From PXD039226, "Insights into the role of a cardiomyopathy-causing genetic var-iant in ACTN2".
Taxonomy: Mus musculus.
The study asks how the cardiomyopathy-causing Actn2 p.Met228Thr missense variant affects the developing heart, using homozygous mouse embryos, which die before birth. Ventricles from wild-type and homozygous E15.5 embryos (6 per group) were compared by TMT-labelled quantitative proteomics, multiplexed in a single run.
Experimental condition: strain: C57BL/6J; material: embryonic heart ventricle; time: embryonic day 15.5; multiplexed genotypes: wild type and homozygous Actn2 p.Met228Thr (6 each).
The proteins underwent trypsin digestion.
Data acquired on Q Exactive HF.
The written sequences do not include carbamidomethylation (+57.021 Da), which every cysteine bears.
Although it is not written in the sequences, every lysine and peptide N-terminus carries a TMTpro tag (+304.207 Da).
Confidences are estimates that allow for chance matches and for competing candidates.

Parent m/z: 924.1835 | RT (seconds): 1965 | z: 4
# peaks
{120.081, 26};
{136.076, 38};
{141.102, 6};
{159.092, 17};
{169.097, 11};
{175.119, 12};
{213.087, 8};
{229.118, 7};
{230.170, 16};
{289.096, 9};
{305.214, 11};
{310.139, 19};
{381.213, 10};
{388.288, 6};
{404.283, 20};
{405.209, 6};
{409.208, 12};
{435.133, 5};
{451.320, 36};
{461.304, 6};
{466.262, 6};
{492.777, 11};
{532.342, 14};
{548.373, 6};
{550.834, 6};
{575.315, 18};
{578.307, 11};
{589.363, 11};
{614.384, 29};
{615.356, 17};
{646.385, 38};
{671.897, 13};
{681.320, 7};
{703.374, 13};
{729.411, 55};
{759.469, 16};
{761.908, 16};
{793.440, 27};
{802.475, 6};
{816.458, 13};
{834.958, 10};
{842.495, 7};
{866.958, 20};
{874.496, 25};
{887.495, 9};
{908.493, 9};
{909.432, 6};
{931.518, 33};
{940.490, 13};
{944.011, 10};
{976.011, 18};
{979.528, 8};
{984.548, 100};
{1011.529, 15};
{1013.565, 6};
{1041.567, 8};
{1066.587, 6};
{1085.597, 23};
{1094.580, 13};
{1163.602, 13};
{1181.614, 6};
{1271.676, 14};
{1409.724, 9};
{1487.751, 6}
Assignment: VGAGGLDGYSVEYCQEGCSEWTPALQGLTER (almost certain, 99%)
PTMs: only the fixed ones
Theoretical neutral mass: 3692.7048 Da
Precursor mass error: +0.0 ppm
Matched intensity: 53%
Cleavages seen: 21 of 30
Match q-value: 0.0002
From protein: Myosin-binding protein C, cardiac-type (Mybpc3, O70468)
Protein positions: 892-922
Species: Mus musculus
Observed mass: 3692.705 Da
Labelled peaks:
984.548	y9
136.076	imm Y
646.385	b5
931.518	b8
874.496	b7
1085.597	y10
404.283	b1
575.315	y5
159.092	imm W
759.469	b6
1271.676	y11
532.342	b3
816.458	y7
1163.602	b10-H2O
703.374	y6
1094.580	b9
175.119	y1
305.214	whole tag
492.777	y9²⁺
169.097	internal-PA
589.363	b4
1409.724	b12
887.495	y8
289.096	internal-CQ
229.118	internal-LD
141.102	internal-PA-CO
1181.614	b10
461.304	b2
1487.751	y13
405.209	y3
1066.587	a9